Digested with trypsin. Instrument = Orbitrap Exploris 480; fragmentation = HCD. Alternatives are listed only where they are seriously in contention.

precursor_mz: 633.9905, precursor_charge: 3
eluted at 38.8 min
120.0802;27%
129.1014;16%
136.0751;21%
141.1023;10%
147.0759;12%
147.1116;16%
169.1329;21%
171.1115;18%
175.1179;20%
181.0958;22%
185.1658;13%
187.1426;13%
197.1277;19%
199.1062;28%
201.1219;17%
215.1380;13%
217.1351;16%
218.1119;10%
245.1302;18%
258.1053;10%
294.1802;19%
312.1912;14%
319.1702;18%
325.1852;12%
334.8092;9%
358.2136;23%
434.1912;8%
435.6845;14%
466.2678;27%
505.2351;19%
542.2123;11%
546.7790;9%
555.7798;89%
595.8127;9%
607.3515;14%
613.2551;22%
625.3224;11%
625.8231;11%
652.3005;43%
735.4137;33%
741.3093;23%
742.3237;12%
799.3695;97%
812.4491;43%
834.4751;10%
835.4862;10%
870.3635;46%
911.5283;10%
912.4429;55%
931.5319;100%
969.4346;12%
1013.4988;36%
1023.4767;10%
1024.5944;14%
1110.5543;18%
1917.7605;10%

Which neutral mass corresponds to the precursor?
1898.950 Da, which is the difference m/z − 1.00728 multiplied by 3.

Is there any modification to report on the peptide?
Yes, it is modified: carbamidomethylation on C3.

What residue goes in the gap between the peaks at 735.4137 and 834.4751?
Measured gap 99.0614 versus residue mass 99.0684: a match to valine (V).

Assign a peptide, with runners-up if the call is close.
HLC[Carbamidomethyl]MAQEVPVQSFVVR
Confidence: firm

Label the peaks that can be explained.
175.12 y1, 607.35 y5, 735.41 y6, 834.48 y7, 931.53 y8, 466.27 y8++, 542.21 b4, 613.26 b5, 741.31 b6, 870.36 b7, 435.68 b7++, 969.43 b8, 325.19 int PVQ, 120.08 F immonium

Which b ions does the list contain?
b4, b5, b6, b7 and b8.

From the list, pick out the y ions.
y1, y5, y6, y7 and y8.

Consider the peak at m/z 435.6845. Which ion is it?
The annotation at m/z 435.6845 is b7++, which stands for the first 7 residues (HLCMAQE), charge 2+.

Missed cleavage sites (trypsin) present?
Count: 0.